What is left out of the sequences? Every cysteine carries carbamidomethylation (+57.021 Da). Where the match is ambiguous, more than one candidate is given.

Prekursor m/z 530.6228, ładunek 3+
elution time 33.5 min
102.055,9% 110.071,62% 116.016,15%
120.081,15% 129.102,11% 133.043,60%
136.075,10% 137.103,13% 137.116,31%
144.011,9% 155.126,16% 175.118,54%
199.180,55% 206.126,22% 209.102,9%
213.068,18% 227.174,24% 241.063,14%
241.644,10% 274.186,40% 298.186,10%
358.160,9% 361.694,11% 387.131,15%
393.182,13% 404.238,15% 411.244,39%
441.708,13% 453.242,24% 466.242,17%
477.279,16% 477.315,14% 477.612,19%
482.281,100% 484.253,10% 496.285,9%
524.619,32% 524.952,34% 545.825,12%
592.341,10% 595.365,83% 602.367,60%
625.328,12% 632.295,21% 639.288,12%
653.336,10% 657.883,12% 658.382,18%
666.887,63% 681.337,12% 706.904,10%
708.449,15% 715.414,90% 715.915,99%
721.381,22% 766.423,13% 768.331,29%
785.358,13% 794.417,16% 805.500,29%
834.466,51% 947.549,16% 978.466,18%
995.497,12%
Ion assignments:
imm E: 102.055
imm H: 110.071
a1: 133.043
y1: 175.118
internal-LL-CO: 199.180
y3++: 206.126
internal-AH: 209.102
internal-LL: 227.174
y4++: 241.644
y2: 274.186
y5++: 298.186
b3: 387.131
b6++: 393.182
y3: 411.244
b7++: 441.708
y12+++: 477.279
y12+++ M+1: 477.612
y4: 482.281
internal-PELR: 496.285
precursor-H2O+++: 524.619
precursor-H2O+++ M+1: 524.952
y9++: 545.825
y5: 595.365
y10++: 602.367
internal-PELRE: 625.328
b5-NH3: 639.288
y11-H2O++: 657.883
y11-H2O++ M+1: 658.382
y11++: 666.887
y12-NH3++: 706.904
y6: 708.449
y12++: 715.414
y12++ M+1: 715.915
b6-NH3: 768.331
b6: 785.358
y7: 805.500
b8-NH3: 978.466
b8: 995.497
Proposed peptides:
- CPELREPLLAHVR (confident, 99%)
Modifications: only the fixed ones
Monoisotopic mass: 1588.8508 Da
Explained intensity: 74%
Backbone bonds with an ion: 11 of 12
Species: Homo sapiens
Measured neutral mass: 1588.847 Da

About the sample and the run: The sample was obtained from Homo sapiens. Sample conditions: strain: HEK293; material: cells; extract: total proteome; method: SILAC labelling; fraction: 10. Protease: trypsin. Tandem mass spectra were obtained by HCD.